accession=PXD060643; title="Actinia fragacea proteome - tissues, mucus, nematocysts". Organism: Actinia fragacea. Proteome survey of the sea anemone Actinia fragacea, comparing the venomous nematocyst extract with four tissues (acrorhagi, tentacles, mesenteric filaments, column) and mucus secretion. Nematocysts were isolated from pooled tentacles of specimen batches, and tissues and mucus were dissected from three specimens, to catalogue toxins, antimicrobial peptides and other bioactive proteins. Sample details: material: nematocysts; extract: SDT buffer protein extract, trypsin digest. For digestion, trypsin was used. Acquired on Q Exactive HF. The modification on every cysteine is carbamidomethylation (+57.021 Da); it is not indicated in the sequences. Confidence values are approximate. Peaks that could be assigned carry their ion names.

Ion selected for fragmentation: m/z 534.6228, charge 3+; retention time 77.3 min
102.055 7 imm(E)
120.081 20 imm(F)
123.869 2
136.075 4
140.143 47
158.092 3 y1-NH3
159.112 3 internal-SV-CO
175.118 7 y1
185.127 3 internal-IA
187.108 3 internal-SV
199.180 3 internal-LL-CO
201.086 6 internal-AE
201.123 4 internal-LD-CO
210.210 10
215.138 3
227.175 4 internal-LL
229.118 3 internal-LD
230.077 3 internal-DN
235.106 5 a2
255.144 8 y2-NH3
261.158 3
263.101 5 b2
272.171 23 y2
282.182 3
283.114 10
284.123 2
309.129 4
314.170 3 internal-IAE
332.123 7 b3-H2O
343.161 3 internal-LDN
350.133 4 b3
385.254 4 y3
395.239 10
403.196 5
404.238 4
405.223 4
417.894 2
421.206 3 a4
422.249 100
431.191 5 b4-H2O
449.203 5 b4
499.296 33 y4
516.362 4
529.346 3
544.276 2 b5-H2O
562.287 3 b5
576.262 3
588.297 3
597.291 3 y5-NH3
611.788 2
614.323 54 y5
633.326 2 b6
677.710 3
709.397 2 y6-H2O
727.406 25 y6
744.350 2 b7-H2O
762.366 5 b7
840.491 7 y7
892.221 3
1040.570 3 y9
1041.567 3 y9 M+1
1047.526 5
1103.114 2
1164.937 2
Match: FDSVIAELLDNIPR
ID confidence: 99%
Monoisotopic mass: 1600.8461 Da | Error: +0.3 ppm | Share of listed intensity explained: 55% | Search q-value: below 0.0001 | Protein match: Leucine-rich PPR motif-containing protein, mitochondrial-like (LOC116300072, A0A6P8IET1) | Residues: 900-913 | Precursor neutral mass: 1600.847 Da | Order not shown by the fragments: F1-D2